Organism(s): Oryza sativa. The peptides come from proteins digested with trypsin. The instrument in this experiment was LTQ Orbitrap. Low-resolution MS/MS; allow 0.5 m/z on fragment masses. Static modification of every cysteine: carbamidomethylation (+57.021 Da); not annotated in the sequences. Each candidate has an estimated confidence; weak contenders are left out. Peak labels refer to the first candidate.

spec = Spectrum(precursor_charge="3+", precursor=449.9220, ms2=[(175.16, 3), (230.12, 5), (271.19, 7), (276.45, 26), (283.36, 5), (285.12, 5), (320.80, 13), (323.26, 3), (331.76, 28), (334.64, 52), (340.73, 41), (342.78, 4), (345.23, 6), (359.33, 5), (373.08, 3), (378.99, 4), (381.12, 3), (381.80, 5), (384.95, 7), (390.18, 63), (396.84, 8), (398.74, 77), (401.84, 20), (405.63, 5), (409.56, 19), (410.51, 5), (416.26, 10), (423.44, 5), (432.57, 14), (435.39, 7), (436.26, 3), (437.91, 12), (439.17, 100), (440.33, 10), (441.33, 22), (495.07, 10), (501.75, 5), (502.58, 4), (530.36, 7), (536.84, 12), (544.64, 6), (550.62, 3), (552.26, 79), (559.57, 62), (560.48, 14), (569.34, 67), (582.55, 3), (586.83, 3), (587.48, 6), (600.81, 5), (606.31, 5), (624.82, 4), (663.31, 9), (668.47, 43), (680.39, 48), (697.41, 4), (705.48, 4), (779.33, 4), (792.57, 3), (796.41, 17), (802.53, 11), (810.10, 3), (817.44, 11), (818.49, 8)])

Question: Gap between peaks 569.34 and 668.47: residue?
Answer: Gap 99.13: valine (V), residue mass 99.07.

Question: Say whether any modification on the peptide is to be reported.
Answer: The answer is no.

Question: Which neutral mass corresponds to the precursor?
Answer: Computed: 1346.744 Da. Method: (m/z − 1.00728) × 3.

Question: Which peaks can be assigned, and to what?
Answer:
175.16,y1
439.17,y3
552.26,y4
680.39,y5
340.73,y5^2
390.18,y6^2
373.08,b3
569.34,b5
668.47,b6
334.64,b6^2
796.41,b7
398.74,b7^2
536.84,b9^2
587.48,b10^2
663.31,y5-NH3
331.76,y5-H2O^2
345.23,a3
440.33,y3 isotope

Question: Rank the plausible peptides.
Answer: SREPVVQLYTR
Reliability: 0.99

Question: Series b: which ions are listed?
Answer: b3, b5, b6, b7, b9 and b10.

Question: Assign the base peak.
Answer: The peak at m/z 439.17 is the ion y3, which here means the last 3 residues (YTR), charge 1+.